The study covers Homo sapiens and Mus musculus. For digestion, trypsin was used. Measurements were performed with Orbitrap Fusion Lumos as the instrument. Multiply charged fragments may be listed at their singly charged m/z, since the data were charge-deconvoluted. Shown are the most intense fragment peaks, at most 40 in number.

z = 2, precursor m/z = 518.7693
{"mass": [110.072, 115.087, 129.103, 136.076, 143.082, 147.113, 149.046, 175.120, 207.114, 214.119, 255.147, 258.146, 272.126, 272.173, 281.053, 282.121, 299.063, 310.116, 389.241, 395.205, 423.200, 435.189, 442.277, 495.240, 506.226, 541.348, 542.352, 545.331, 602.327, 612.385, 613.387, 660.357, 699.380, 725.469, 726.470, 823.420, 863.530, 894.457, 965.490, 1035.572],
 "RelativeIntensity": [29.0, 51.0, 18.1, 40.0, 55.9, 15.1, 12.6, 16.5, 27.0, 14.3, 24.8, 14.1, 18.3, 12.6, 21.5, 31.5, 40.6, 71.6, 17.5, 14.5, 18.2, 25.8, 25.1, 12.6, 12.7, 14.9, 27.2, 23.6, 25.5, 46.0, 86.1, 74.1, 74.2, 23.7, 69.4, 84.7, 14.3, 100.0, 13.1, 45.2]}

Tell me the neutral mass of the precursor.
M = (m/z − 1.00728) × 2 = 1035.524 Da.

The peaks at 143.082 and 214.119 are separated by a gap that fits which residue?
That is a gap of 71.037, so it matches alanine (A) (residue mass 71.037).

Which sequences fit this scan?
AAAYDK[+27.9949]LEK
Chance of being right: 90%
Other candidates: none found

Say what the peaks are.
147.113: y1
389.241: y3
545.331: y4
660.357: y5
823.420: y6
894.457: y7
965.490: y8
143.082: b2
214.119: b3
129.103: y1-H2O
258.146: y2-H2O
115.087: a2
435.189: internal-YDK[+27.9949]
506.226: internal-AYDK[+27.9949]
136.076: imm Y

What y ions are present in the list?
y1, y3, y4, y5, y6, y7 and y8.

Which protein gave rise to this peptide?
Myosin-11 (MYH11, P35749, Homo sapiens), residues 1412 to 1420 (shared; other genes: 1).